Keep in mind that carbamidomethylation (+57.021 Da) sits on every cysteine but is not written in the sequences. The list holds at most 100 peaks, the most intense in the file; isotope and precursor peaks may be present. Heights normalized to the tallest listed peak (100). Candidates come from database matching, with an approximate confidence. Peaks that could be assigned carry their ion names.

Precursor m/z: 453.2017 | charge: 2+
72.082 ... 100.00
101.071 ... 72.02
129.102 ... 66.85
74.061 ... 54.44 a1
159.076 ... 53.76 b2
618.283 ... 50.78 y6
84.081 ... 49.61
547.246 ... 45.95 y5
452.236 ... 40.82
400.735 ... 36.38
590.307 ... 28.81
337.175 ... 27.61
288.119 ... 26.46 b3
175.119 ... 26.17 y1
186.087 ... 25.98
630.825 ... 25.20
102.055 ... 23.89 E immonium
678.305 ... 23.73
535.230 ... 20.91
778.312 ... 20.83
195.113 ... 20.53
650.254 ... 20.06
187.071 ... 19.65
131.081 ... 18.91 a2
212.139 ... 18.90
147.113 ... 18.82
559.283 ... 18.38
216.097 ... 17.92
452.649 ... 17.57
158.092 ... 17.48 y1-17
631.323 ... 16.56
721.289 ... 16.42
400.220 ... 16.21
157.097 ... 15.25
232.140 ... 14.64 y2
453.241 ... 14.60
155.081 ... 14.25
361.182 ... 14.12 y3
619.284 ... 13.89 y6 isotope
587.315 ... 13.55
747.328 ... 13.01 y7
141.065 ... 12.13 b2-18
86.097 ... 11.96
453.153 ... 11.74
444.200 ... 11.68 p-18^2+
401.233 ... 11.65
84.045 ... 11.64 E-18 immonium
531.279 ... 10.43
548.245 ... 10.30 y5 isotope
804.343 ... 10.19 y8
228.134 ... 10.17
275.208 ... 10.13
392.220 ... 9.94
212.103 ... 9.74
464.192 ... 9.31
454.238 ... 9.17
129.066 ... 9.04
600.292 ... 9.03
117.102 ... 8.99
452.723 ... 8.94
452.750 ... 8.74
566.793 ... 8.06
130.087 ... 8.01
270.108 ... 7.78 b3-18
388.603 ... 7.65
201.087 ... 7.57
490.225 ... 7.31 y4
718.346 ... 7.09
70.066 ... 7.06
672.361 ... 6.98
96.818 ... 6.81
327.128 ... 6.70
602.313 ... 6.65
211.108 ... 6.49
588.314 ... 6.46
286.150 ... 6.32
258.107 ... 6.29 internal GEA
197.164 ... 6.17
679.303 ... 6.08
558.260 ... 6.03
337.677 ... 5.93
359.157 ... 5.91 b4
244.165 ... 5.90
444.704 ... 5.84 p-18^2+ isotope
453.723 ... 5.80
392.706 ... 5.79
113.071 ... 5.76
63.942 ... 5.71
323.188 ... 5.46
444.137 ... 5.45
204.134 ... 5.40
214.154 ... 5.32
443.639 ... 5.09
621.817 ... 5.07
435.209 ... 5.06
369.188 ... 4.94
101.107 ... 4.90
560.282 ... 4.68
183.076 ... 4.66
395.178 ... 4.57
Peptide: TGEAGEEGR 99%
PTMs: none; Elemental formula: C34H56N12O17; Theoretical neutral mass: 904.3886 Da; Precursor error: +0.2 ppm; Share of listed intensity explained: 29%; Bond coverage: 8 of 8; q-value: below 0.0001; Order not fixed by the main ion series: none

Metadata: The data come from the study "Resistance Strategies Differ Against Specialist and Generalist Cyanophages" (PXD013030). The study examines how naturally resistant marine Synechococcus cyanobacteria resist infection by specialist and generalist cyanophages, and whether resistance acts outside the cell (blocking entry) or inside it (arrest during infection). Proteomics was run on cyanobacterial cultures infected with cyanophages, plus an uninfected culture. Experimental condition: organism: Synechococcus; treatment: uninfected. Digestion of the proteins employed trypsin. Peptides were fragmented with HCD and the spectra were recorded on Q Exactive.